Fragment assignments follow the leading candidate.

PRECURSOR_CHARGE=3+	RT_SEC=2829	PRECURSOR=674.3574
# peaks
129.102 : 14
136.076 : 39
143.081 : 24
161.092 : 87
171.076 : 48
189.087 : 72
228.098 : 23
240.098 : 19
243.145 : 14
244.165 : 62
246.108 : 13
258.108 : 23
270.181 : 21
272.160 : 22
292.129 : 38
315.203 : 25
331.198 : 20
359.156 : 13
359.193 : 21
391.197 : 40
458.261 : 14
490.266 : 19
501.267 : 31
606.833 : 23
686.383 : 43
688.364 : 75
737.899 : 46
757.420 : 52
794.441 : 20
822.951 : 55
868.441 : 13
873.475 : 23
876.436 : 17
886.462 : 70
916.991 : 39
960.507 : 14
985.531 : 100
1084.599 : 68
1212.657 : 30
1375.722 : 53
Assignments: 244.17: y2 | 315.20: y3 | 501.27: y5 | 686.38: y7 | 757.42: y8 | 886.46: y9 | 985.53: y10 | 1084.60: y11 | 1212.66: y12 | 606.83: y12^2 | 1375.72: y13 | 688.36: y13^2 | 737.90: y14^2 | 794.44: y15^2 | 822.95: y16^2 | 873.48: y17^2 | 916.99: y18^2 | 960.51: y19^2 | 189.09: b2 | 129.10: y1-H2O | 171.08: b2-H2O | 258.11: b3-H2O | 359.16: b4-H2O | 161.09: a2 | 228.10: internal STG-H2O | 243.15: internal GKG | 246.11: internal STG | 270.18: internal GLV | 272.16: internal TGL | 292.13: internal YQ | 359.19: internal STGL | 391.20: internal VYQ | 490.27: internal VYQV | 136.08: immonium Y
Matches:
1) TSSTGLVYQVVEAGKGEAPK [0.99]
Modified residues: none; Theoretical neutral mass: 2020.0477 Da; Matched intensity: 93%; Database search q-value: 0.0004; Protein match: FKBP-type peptidyl-prolyl cis-trans isomerase FkpA (fkpA, P65765); Location: 143-162; Protein's organism: Escherichia coli; Neutral mass: 2020.050 Da; Stretches of unproven order: G14-K15, G16-E17, P19-K20

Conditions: The sample derives from Escherichia coli. Protein cleavage by trypsin. The instrument in this experiment was Orbitrap Fusion Lumos.